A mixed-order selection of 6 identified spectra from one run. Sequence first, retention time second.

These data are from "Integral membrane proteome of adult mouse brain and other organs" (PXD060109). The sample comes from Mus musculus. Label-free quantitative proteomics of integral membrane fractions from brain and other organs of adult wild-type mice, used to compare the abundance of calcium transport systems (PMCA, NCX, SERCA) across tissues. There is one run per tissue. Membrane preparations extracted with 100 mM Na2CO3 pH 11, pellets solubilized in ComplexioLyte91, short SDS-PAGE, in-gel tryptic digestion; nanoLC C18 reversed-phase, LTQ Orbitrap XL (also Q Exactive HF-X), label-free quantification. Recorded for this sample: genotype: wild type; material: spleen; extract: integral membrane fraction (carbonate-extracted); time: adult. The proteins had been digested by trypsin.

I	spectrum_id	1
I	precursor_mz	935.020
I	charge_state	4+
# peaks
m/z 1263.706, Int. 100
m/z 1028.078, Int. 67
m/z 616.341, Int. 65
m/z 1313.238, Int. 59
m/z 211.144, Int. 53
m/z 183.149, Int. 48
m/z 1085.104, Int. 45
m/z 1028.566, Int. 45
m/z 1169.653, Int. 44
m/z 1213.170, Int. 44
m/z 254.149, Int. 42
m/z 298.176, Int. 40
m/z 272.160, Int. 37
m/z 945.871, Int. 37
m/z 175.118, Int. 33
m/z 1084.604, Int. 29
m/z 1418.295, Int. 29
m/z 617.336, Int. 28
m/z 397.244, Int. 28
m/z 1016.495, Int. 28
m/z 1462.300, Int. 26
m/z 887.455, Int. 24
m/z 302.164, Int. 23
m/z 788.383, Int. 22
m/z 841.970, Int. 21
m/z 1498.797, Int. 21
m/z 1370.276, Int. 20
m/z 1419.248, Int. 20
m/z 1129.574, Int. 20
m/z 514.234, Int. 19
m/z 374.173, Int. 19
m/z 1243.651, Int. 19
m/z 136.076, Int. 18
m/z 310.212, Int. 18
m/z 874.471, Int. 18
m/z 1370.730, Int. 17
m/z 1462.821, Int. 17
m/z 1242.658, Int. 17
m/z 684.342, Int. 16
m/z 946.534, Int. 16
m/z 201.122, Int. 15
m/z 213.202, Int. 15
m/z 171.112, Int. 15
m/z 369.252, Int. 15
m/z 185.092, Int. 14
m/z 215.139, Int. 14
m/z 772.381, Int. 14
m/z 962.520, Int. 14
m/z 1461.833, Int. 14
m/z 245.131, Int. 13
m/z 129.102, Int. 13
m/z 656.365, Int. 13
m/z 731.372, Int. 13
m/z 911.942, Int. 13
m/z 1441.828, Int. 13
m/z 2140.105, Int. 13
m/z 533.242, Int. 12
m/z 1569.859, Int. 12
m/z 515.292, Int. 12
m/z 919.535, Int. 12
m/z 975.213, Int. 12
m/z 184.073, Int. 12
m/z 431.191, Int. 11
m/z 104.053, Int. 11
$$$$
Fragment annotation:
y1 +R	175.118
y4 +PKD	515.292
y5 +T	616.341
y6 +D	731.372
y7 +G	788.383
y8 +V	887.455
y9 +E	1016.495
y10 +I	1129.574
y11 +I	1242.658
y13 +AK	1441.828
y14 +G	1498.797
y16^2 +LA	841.970
y19^2 +MQL	1028.078
y20^2 +I	1084.604
y22^2 +GL	1169.653
y23^2 +S	1213.170
y24^2 +T	1263.706
y25^2 +V	1313.238
y27^2 +PI	1418.295
y27^3	945.871
y28^2 +S	1461.833
b3 +GTL	272.160
b16	1569.859
b3-H2O	254.149
b5-H2O	514.234
b7-H2O	684.342
internal-LG	171.112
internal-PI-CO	183.149
internal-SP	185.092
internal-IS	201.122
internal-PI	211.144
internal-TL	215.139
internal-LM	245.131
internal-ISP	298.176
internal-PIV	310.212
internal-LME	374.173
internal-SPIV	397.244
internal-MELG	431.191
Imm-M	104.053
y20^2 isotope	1085.104
y11 isotope	1243.651
First choice: GTLMELGISPIVTSGLIMQLLAGAKIIEVGDTPKDR
Certainty: 0.99
Elution time: 149.6 minutes

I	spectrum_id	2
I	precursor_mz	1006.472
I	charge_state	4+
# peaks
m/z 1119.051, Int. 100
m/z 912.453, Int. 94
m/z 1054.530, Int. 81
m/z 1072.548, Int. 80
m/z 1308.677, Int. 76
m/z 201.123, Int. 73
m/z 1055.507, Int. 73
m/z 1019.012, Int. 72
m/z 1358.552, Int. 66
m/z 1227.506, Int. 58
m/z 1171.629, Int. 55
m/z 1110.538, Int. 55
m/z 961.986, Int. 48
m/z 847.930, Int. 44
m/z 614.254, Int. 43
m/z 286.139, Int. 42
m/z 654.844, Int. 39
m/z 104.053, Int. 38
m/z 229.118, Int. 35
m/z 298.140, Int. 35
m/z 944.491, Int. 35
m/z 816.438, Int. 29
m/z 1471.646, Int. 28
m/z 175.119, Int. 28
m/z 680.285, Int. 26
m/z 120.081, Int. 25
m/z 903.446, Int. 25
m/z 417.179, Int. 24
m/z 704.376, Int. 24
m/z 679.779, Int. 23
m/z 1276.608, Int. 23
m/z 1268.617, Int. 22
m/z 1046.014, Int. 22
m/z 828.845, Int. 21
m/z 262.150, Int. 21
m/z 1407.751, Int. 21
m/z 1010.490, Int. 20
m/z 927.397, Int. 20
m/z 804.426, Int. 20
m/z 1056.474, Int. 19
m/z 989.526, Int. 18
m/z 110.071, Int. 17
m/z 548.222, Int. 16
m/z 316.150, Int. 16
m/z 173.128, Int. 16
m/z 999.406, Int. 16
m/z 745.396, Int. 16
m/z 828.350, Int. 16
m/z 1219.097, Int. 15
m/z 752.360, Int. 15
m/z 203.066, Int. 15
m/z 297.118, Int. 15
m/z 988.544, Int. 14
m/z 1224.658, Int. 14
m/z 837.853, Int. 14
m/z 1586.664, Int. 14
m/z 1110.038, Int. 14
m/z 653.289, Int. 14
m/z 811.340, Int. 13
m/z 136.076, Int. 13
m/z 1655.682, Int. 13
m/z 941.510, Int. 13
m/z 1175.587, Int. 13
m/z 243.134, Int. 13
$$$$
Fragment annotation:
y1 +R	175.119
y2 +S	262.150
y6	745.396
y7 +A	816.438
y8 +Q	944.491
y9 +Q	1072.548
y10 +V	1171.629
y11 +H	1308.677
y11^2	654.844
y12 +V	1407.751
y12^2	704.376
y14^2 +AE	804.426
y15^2 +S	847.930
y16^2 +E	912.453
y17^2 +V	961.986
y18^2 +N	1019.012
y19^2 +A	1054.530
y20^2 +E	1119.051
y21^2 +I	1175.587
y22^2 +S	1219.097
y23^2 +D	1276.608
b2 +DL	229.118
b3 +G	286.139
b4 +M	417.179
b5 +M	548.222
b8 +IHE	927.397
b11 +QGD	1227.506
b11^2	614.254
b12 +M	1358.552
b12^2	679.779
b13 +I	1471.646
b14 +D	1586.664
y9-NH3	1055.507
y16-H2O^2	903.446
y18-NH3^2	1010.490
y19-NH3^2	1046.014
y20-H2O^2	1110.038
y20-NH3^2	1110.538
b15-H2O	1655.682
b15-H2O^2	828.350
b15-NH3^2	828.845
a2	201.123
internal-DS	203.066
internal-IE	243.134
internal-IDS-H2O	298.140
internal-IDS	316.150
Imm-M	104.053
Imm-H	110.071
b12^2 isotope	680.285
First choice: DLGMMIHEQGDMIDSIEANVESAEVHVQQANQQLSR
Certainty: 0.99
Elution time: 141.1 minutes

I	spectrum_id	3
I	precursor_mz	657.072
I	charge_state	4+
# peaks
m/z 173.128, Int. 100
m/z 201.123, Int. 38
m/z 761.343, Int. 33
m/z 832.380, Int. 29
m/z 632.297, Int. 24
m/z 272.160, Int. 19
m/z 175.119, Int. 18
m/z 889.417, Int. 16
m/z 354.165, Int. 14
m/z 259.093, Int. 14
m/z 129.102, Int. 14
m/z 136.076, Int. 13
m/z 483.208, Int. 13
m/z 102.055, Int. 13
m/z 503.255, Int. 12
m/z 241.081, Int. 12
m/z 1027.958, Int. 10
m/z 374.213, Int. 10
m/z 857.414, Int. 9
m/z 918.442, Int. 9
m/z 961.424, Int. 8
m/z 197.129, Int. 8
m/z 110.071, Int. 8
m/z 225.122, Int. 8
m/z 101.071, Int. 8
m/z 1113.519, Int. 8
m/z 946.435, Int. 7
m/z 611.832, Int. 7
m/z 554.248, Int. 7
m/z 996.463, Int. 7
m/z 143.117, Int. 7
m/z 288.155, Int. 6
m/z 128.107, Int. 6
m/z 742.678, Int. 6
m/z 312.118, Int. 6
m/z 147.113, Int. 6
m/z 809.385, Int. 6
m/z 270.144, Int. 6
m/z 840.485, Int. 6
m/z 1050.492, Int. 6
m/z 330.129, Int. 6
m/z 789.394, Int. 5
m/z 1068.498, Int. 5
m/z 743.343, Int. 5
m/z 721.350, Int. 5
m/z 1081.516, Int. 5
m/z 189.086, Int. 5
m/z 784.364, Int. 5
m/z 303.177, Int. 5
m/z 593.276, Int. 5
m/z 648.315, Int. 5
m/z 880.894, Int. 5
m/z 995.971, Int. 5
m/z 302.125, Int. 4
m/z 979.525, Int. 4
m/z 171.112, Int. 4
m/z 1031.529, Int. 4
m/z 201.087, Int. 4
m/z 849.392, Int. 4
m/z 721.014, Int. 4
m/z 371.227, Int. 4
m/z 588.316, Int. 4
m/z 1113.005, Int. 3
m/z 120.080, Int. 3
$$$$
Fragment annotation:
y1 +R	175.119
y4 +YLH	588.316
y6 +SN	789.394
y7 +E	918.442
y8 +I	1031.529
y14^2	889.417
y14^3	593.276
y15^2 +N	946.435
y16^2 +Y	1027.958
y18^2 +AV	1113.005
b2 +TV	201.123
b3 +S	288.155
y13-NH3^2	832.380
y14-CH4SO^2	857.414
y14-NH3^2	880.894
y16-CH4SO^2	995.971
y17-H2O^2	1068.498
b3-H2O	270.144
a2	173.128
internal-AV-CO	143.117
internal-AV	171.112
internal-SIA	272.160
internal-VSIA	371.227
Imm-E	102.055
Imm-H	110.071
Imm-Y	136.076
First choice: TVSIAVYNPNHNM[+15.9949]HIESNYLHR
Certainty: 0.99
Elution time: 77.6 minutes

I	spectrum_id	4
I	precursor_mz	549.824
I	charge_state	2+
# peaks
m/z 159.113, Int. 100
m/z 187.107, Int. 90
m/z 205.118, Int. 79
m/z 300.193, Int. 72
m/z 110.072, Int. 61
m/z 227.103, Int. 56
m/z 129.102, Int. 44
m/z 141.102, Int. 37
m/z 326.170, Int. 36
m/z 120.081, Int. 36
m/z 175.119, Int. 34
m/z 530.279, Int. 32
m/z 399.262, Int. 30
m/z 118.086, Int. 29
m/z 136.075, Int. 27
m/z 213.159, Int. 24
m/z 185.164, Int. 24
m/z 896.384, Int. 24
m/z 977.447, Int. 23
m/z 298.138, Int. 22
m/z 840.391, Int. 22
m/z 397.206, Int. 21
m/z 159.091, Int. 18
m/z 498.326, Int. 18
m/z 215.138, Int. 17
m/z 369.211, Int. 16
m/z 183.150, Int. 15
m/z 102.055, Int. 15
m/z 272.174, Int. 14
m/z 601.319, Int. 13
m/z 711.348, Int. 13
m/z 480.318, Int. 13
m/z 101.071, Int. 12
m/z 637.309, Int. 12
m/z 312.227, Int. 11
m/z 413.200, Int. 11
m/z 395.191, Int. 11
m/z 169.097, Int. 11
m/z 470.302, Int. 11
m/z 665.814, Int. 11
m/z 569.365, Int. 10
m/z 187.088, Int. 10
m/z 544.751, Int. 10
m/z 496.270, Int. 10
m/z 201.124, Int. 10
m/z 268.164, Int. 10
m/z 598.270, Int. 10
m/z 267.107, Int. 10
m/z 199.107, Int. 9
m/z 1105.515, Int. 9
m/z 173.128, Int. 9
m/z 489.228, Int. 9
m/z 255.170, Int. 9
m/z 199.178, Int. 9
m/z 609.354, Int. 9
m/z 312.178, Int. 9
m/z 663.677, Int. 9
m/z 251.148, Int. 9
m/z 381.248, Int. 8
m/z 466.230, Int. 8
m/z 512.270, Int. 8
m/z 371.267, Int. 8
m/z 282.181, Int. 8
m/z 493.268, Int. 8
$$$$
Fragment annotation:
y1 +V	118.086
y2 +S	205.118
y5 +PEV	530.279
y6 +A	601.319
b2 +SV	187.107
b3 +L	300.193
b4 +V	399.262
b5 +V	498.326
b6 +A	569.365
y5-H2O	512.270
b2-H2O	169.097
b3-H2O	282.181
b4-H2O	381.248
b5-H2O	480.318
a2	159.113
a4	371.267
internal-VAP	268.164
internal-APE	298.138
internal-VLV	312.227
internal-PEV	326.170
internal-VAPE	397.206
internal-PEVS	413.200
Imm-E	102.055
First choice: SVLVVAPEVSV
Certainty: 0.99
Elution time: 111.7 minutes

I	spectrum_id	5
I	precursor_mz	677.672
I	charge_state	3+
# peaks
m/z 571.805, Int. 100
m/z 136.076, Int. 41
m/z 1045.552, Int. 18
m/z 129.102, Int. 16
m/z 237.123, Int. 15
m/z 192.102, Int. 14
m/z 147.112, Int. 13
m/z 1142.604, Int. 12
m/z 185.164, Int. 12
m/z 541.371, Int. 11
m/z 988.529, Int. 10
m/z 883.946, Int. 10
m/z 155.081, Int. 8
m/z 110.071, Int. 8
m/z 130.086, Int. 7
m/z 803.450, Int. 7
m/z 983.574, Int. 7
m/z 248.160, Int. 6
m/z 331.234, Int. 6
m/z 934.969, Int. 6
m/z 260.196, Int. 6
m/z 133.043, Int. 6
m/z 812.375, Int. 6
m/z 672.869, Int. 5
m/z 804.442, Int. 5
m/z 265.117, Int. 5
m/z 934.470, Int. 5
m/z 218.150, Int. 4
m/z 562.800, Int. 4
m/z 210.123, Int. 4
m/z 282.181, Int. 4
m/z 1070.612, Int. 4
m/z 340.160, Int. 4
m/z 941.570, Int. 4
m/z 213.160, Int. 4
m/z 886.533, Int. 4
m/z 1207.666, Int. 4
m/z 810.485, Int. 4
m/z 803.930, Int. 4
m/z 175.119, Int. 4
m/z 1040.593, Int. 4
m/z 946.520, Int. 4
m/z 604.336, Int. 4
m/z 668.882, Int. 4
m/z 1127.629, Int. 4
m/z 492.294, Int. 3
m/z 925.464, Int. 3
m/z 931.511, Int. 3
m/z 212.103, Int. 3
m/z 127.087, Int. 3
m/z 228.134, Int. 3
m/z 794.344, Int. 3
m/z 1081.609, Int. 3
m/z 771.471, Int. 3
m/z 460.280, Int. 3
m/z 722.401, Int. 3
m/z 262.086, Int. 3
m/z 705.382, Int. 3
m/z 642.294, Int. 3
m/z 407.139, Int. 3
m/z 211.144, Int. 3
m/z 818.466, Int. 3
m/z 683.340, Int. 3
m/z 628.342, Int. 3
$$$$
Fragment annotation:
y1 +K	147.112
y2 +L	260.196
y3 +A	331.234
y5 +PL	541.371
y9	941.570
y10 +E	1070.612
y11 +H	1207.666
y11^2	604.336
y12^2 +H	672.869
y13^2 +V	722.401
y14^2 +Y	803.930
y15^2 +C[+57.0215]	883.946
y16^2 +T	934.470
b2 +YT	265.117
b13^2	794.344
y1-H2O	129.102
y1-NH3	130.086
y16-H2O^2	925.464
b3-H2O	407.139
a2	237.123
internal-PLA	282.181
Imm-H	110.071
Imm-C(cam)	133.043
Imm-Y	136.076
y16^2 isotope	934.969
First choice: YTC[+57.0215]YVHHEGLTEPLALK
Certainty: 0.99
Elution time: 79.0 minutes

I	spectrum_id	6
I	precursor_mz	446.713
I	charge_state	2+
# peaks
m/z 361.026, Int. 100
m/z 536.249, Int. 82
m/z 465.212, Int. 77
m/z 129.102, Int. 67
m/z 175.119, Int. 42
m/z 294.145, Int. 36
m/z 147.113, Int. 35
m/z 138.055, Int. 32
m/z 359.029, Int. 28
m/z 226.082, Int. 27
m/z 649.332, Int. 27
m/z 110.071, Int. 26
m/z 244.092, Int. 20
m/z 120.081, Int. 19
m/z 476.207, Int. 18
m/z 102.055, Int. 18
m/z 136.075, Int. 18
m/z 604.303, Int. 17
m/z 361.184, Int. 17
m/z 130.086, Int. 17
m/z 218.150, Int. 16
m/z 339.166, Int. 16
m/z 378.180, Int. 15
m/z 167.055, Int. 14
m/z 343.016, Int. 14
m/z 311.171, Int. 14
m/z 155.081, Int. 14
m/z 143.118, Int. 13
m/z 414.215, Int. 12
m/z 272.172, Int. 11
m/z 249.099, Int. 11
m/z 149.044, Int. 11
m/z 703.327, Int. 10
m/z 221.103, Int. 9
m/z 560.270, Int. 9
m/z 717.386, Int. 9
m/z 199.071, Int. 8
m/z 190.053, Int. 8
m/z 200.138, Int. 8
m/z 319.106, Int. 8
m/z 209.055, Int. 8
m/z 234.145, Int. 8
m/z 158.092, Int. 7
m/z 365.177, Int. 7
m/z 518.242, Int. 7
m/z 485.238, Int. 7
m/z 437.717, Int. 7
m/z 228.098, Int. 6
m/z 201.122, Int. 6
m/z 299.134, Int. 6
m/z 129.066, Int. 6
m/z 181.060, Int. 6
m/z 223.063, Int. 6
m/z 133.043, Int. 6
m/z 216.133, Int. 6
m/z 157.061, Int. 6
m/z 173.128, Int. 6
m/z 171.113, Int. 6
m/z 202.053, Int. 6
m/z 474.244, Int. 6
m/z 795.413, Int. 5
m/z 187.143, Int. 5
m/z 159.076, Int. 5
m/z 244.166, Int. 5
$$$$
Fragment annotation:
y1 +K	147.113
y2 +A	218.150
y3 +C[+57.0215]	378.180
y4 +S	465.212
y5 +A	536.249
y6 +L	649.332
b2 +EN	244.092
y1-H2O	129.102
y1-NH3	130.086
y2-H2O	200.138
y2-NH3	201.122
y5-H2O	518.242
b2-H2O	226.082
b3-H2O	339.166
a1	102.055
internal-ASC[+57.0215]	319.106
Imm-C(cam)	133.043
First choice: ENLASC[+57.0215]AK
Certainty: 0.99
Elution time: 26.5 minutes